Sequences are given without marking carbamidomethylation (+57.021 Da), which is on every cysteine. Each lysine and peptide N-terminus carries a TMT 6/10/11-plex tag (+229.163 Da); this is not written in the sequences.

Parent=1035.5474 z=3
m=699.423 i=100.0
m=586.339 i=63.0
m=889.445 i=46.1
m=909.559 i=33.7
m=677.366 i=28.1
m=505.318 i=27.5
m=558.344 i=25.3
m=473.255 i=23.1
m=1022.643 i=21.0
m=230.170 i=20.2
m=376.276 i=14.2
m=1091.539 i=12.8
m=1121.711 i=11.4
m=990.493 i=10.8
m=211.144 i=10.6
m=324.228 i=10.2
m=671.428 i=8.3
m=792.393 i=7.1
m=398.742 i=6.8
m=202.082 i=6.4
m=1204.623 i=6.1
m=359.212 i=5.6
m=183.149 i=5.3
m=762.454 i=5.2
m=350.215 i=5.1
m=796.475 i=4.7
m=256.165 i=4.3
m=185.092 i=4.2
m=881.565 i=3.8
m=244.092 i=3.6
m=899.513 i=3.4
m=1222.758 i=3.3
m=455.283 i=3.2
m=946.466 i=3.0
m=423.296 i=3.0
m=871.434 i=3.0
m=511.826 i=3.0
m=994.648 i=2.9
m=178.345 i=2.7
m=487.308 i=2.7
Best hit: ENIIPLLVTSNSDQFLTTPDGDEK (0.99)
Molecular formula: C131[13C]8H224N30[15N]2O47
Mass error: -4.1 ppm
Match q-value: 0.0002
Protein match: Transmembrane anterior posterior transformation protein 1 homolog (TAPT1, Q6NXT6)
Neutral mass: 3103.620 Da
Residues whose order the peaks leave open: S10-F15, G21-D22
Matched peaks:
183.149  internal IP-CO
202.082  internal SN
211.144  internal IP
230.170  whole tag
244.092  internal DQ
324.228  internal IIP
359.212  b1
376.276  y1
423.296  internal PLLV
473.255  b2
487.308  y2-H2O
505.318  y2
558.344  a3
586.339  b3
671.428  a4
677.366  y4
699.423  b4
792.393  y5
796.475  b5
871.434  y6-H2O
881.565  a6
889.445  y6
909.559  b6
990.493  y7
994.648  a7
1022.643  b7
1091.539  y8
1121.711  b8
1204.623  y9
1222.758  b9

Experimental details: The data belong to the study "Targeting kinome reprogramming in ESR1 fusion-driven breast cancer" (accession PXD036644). Organisms in this study: Homo sapiens and Mus musculus. The protease here was trypsin. For these measurements the instrument was LTQ Orbitrap and fragmentation was done by HCD.